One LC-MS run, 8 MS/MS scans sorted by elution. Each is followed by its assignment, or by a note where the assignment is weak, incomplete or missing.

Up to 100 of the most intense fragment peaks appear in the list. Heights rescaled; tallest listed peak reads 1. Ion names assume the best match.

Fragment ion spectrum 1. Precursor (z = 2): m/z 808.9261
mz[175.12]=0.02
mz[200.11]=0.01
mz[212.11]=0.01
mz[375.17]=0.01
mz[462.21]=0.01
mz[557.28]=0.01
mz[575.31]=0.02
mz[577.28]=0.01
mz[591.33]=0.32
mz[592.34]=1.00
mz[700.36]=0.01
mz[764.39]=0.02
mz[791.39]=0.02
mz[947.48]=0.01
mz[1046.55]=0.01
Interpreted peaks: 200.11 b2; 700.36 y12-NH3^2; 764.39 y13-NH3^2; 947.48 y8; 1046.55 y9
Sequence: AQQELVDDEEALKK via the M+1 peak [low]

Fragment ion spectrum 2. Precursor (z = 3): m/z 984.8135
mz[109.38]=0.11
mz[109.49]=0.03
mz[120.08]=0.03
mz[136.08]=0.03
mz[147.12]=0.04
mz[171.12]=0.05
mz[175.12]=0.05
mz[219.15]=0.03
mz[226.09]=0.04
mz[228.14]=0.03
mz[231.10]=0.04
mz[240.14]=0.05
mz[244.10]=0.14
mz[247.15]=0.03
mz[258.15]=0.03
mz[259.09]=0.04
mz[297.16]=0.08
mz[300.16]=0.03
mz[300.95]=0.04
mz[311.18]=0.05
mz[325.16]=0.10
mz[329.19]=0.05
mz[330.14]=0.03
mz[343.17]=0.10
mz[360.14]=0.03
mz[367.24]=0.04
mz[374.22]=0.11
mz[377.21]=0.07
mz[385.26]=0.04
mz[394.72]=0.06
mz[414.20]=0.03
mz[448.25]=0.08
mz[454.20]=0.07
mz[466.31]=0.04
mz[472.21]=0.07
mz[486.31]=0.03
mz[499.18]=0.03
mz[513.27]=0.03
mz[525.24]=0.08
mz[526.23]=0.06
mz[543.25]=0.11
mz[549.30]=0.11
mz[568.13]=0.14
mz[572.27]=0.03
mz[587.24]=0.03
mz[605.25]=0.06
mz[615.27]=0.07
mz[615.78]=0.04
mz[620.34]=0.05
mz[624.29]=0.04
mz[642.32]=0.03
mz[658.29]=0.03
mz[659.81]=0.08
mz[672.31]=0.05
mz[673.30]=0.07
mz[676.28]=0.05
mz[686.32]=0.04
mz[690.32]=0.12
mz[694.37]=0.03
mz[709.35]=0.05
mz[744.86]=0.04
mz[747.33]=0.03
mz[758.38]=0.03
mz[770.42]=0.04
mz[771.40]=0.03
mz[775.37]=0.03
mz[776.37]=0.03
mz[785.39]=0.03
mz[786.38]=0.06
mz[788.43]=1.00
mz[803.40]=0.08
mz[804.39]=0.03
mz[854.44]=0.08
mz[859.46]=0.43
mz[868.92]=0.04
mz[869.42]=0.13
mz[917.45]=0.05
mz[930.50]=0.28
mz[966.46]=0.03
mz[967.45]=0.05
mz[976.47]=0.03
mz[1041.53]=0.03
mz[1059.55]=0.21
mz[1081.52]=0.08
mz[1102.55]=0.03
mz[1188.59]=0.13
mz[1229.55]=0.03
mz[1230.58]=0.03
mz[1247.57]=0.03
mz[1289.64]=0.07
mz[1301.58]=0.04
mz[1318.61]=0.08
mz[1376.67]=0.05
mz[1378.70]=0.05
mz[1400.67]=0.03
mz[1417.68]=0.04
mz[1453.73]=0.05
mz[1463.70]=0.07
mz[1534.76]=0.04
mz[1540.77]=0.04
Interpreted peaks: 120.08 immonium F; 147.12 y1; 171.12 int. AV; 226.09 b2-H2O; 228.14 int. LN; 231.10 int. TE; 240.14 int. AAP; 244.10 b2; 258.15 y2-H2O; 259.09 int. EE; 300.16 int. VEA; 311.18 int. AAPA; 325.16 b3-H2O; 329.19 int. SAAV; 330.14 int. EEA; 343.17 b3; 360.14 int. TEE; 377.21 y3; 394.72 y8^2; 414.20 int. NVEA; 448.25 y4; 454.20 b4-H2O; 472.21 b4; 513.27 int. PAATAT; 525.24 b5-H2O; 543.25 b5; 549.30 y5; 620.34 y6; 672.31 b6-H2O; 673.30 b6-NH3; 690.32 b6; 770.42 y8-H2O; 771.40 y8-NH3; 785.39 b7-H2O; 786.38 b7-NH3; 788.43 y8; 803.40 b7; 859.46 y9; 917.45 b8; 930.50 y10; 1041.53 y11-H2O; 1059.55 y11; 1188.59 y12; 1247.57 b12; 1289.64 y13; 1301.58 b13-NH3; 1318.61 b13; 1376.67 y14; 1417.68 b14; 1463.70 y15; 1534.76 y16
Sequence: ENVEAFLNGDSAAVASSTEEAAPAATATEK via the M+1 peak [very high]
Modifications: none
Elemental formula: C123H195N33O51
Matched intensity: 67%
Bonds covered: 23 of 29

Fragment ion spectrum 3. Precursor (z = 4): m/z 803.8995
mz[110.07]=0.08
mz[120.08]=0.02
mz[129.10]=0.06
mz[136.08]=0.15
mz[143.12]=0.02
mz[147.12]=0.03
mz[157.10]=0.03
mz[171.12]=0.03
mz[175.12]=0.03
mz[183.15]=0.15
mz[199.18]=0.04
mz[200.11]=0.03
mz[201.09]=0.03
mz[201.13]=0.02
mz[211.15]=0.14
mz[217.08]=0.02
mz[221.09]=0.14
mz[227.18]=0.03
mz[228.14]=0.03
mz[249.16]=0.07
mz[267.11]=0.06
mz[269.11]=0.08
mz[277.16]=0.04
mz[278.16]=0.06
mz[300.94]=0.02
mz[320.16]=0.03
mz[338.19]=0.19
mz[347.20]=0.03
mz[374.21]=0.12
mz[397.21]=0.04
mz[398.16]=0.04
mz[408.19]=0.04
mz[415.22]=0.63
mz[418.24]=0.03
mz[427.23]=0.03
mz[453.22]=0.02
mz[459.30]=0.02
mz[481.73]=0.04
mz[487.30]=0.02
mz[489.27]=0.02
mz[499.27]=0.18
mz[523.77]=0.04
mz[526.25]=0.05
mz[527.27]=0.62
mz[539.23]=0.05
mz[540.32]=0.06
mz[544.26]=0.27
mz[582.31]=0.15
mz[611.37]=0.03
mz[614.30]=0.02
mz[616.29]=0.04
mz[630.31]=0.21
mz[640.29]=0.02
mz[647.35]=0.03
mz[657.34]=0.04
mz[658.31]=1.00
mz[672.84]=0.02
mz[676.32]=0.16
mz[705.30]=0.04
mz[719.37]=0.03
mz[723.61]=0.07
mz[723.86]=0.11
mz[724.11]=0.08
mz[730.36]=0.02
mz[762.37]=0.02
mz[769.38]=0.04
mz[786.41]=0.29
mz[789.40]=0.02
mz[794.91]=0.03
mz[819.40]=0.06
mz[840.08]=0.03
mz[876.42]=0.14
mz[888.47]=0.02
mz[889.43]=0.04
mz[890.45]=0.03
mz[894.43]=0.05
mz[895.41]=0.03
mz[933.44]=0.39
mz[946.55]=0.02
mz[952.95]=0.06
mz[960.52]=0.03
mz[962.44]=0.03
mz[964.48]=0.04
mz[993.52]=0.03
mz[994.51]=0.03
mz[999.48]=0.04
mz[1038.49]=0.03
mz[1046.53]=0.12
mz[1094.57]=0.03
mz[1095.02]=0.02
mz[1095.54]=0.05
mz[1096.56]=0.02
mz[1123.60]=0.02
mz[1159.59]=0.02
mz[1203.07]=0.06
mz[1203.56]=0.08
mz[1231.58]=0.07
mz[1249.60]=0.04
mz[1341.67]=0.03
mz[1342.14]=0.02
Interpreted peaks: 110.07 immonium H; 136.08 immonium Y; 175.12 y1; 221.09 b2; 320.16 b3; 338.19 y2; 453.22 y3; 481.73 y8^2; 539.23 y9^2; 705.30 y5; 723.61 y26^4; 723.86 y26^4 13C; 724.11 y26^4 13C2; 730.36 y20^3; 840.08 y23^3; 894.43 y24^3; 952.95 y17^2; 962.44 y8; 964.48 y26^3; 994.51 b19-NH3^2; 1095.02 y20^2; 1203.07 y22^2
Sequence: YGVPLYISENGLGAVDKVEEDGSIHDDYR via the M+2 peak [high]; else YGVPLYISEN[Deamidated]GLGAVDKVEEDGSIHDDYR via the M+1 peak [very low]
Modifications: none
Elemental formula: C141H212N36O50
Matched intensity: 17%
Bonds covered: 13 of 28
Organism: Brochothrix thermosphacta

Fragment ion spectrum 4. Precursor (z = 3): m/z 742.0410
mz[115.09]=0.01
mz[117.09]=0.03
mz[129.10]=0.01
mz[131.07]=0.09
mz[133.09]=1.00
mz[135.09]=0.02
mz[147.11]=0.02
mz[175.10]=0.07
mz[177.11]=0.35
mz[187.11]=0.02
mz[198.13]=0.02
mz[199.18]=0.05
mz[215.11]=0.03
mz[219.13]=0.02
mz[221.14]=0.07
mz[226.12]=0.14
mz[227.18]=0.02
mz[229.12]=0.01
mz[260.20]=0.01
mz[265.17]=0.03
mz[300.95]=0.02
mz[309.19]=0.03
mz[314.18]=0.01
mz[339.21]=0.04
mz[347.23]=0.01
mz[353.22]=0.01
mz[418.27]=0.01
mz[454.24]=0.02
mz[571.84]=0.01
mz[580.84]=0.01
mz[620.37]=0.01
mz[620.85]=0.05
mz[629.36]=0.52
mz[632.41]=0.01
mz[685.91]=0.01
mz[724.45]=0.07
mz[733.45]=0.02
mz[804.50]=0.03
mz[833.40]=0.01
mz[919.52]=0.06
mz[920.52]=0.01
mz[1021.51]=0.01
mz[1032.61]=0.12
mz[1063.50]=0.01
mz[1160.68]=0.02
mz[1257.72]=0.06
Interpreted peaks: 833.40 y7
Sequence: DHLPDGIEGELTIVDDKDEI via the M+1 peak [low]

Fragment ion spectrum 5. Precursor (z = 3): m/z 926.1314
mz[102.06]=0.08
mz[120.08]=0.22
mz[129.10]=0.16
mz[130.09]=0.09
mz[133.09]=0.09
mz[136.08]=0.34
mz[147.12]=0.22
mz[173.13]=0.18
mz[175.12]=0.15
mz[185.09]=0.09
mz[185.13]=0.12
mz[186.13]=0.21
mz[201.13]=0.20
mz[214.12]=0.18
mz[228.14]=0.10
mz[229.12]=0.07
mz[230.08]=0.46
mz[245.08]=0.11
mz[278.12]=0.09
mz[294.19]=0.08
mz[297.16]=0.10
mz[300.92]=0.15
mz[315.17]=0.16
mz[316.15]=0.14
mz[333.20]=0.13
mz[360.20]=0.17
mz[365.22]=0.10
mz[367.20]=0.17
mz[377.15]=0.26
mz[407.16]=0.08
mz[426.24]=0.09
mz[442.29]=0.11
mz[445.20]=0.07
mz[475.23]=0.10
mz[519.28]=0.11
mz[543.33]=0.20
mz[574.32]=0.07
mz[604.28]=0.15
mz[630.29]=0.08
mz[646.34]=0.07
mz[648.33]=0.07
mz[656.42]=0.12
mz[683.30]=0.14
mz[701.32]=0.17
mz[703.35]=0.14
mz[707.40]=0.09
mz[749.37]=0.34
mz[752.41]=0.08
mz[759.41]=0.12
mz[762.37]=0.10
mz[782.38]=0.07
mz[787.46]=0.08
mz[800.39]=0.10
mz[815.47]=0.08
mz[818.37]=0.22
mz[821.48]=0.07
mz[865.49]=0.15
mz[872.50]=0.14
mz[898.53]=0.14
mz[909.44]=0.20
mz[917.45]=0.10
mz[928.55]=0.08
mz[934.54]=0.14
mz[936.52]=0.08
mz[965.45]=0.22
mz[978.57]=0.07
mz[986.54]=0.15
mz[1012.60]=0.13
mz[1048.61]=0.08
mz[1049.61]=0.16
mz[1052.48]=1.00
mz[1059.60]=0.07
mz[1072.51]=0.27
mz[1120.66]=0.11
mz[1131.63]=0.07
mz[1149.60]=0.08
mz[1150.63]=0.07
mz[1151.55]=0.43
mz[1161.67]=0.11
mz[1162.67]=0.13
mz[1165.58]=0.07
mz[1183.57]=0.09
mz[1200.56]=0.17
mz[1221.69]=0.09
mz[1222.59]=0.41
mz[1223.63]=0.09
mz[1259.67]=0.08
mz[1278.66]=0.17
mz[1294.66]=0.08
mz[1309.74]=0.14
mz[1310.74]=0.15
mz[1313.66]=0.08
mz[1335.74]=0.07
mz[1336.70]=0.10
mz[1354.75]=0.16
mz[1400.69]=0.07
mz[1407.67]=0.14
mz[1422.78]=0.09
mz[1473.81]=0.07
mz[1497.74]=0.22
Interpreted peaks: 102.06 immonium E; 120.08 immonium F; 129.10 y1-H2O; 130.09 y1-NH3; 136.08 immonium Y; 147.12 y1; 186.13 b2; 316.15 y4-NH3^2; 333.20 y2; 407.16 int. NYE; 426.24 int. PSLQ; 519.28 y3; 646.34 b6; 648.33 y4; 749.37 y11^2; 759.41 b7; 762.37 y5; 872.50 b8; 909.44 y6; 986.54 b9; 1072.51 y7; 1200.56 y8; 1278.66 b11; 1313.66 y9; 1400.69 y10; 1497.74 y11
Sequence: GKTVEMLINYEPSLQYFNEWWK via the M+1 peak [very high]
Modifications: none
Elemental formula: C131H187N29O36S
Matched intensity: 28%
Bonds covered: 16 of 21
Organism: Brochothrix thermosphacta

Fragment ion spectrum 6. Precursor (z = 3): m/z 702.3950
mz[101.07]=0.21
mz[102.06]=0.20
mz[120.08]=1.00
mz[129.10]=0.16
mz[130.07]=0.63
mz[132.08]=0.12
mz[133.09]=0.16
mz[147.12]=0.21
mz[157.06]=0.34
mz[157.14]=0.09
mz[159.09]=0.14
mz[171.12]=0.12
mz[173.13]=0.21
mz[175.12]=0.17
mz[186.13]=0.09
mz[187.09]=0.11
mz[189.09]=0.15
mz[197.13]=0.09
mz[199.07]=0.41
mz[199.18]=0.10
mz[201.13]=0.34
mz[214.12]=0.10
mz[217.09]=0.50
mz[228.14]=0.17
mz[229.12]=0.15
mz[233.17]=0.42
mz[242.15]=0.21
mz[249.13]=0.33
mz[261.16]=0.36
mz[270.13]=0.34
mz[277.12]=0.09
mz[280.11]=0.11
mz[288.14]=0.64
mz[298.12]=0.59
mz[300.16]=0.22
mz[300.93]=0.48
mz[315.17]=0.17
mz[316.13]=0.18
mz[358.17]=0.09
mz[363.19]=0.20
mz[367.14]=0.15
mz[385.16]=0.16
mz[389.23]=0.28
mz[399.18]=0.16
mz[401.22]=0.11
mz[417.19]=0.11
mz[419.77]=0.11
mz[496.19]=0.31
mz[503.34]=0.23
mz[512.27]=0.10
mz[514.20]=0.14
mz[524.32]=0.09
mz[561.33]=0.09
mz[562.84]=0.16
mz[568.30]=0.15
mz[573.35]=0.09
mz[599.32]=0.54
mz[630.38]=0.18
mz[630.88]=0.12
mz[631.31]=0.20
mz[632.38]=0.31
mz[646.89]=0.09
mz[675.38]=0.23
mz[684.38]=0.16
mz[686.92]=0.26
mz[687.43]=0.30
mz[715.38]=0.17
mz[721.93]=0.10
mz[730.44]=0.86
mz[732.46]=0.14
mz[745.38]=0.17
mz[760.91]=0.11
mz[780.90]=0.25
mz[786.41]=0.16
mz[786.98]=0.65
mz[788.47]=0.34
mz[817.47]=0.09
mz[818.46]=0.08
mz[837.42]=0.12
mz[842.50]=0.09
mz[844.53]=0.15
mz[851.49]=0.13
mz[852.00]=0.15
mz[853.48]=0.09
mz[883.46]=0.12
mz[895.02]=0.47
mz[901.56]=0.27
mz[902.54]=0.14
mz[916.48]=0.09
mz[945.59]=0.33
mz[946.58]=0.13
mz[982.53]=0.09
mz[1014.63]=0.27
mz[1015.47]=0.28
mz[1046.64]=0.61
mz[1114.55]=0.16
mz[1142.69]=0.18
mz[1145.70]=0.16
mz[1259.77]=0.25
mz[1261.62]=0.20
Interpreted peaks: 102.06 a1; 129.10 y1-H2O; 147.12 y1; 159.09 immonium W; 288.14 a2; 298.12 b2-H2O; 315.17 int. SLN; 316.13 b2; 385.16 b3-H2O; 503.34 y4; 514.20 b4-H2O; 573.35 y10^2; 630.38 y11^2; 632.38 y5; 686.92 y12^2; 721.93 y13-NH3^2; 730.44 y13^2; 786.98 y14^2; 842.50 y15-H2O^2; 844.53 y7; 851.49 y15^2; 895.02 y16^2; 945.59 y8; 1046.64 y9; 1145.70 y10; 1259.77 y11
Sequence: EWSELSLNVTTLVESLRK via the M+1 peak [very high]
Modifications: none
Elemental formula: C93H154N24O31
Matched intensity: 33%
Bonds covered: 13 of 17
Organism: Brochothrix thermosphacta

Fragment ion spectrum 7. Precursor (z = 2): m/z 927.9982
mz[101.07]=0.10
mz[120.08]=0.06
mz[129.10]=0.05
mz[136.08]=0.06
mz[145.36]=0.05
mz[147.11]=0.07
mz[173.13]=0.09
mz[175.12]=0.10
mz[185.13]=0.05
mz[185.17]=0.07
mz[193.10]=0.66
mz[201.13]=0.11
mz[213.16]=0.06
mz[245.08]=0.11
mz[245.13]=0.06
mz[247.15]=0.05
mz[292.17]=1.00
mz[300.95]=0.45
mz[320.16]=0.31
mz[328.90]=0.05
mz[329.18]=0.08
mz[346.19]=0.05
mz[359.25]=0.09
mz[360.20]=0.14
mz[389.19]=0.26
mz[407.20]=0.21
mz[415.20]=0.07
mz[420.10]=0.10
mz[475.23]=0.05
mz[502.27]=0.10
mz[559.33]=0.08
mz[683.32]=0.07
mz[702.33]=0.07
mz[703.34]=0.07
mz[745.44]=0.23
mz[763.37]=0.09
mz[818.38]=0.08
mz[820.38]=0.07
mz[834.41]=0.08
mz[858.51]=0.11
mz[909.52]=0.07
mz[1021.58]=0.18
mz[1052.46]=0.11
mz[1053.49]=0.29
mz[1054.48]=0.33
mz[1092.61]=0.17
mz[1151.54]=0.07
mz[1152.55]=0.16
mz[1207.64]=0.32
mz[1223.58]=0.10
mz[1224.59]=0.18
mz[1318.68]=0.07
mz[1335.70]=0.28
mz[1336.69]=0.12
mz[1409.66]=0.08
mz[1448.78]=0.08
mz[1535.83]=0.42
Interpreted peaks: 101.07 immonium Q; 136.08 immonium Y; 173.13 int. SL-CO; 175.12 y1; 185.13 int. AL; 193.10 a1; 201.13 int. SL; 292.17 a2; 320.16 b2; 329.18 int. SLQ; 359.25 y3; 389.19 b3-H2O; 407.20 b3; 502.27 b4-H2O; 559.33 y5; 745.44 y7; 763.37 b6; 834.41 b7; 858.51 y8; 1021.58 y9; 1092.61 y10; 1207.64 y11; 1318.68 y12-NH3; 1335.70 y12; 1448.78 y13; 1535.83 y14
Sequence: [Carbamidomethyl]-YVSLQDAYLSVAEALR [moderate]

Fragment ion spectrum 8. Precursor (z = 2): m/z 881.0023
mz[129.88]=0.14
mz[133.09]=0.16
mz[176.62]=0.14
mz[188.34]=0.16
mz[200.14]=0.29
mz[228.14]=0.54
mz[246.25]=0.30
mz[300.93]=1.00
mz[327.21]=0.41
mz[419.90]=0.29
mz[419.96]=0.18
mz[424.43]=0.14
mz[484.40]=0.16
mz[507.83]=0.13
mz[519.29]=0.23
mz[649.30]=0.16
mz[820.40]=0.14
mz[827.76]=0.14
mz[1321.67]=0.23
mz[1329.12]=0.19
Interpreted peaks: 200.14 a2; 228.14 b2; 327.21 b3; 519.29 y5; 820.40 y7
Sequence: NIVIFAGLLWDN[Deamidated]GISK [moderate]

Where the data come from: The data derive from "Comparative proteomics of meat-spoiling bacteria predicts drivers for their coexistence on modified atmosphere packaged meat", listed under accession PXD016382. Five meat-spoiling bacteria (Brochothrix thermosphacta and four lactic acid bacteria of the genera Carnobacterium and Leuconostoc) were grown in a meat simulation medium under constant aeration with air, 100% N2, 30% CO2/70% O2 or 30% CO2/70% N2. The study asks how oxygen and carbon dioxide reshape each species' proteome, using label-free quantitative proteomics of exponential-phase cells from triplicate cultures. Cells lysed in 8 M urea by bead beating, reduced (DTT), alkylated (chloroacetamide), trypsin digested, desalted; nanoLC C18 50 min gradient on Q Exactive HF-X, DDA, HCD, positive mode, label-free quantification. The sample: material: bacterial cells; medium: meat simulation medium; time: exponential growth phase. The digestion used trypsin. Precursors were fragmented using HCD; instrument: Q Exactive HF-X.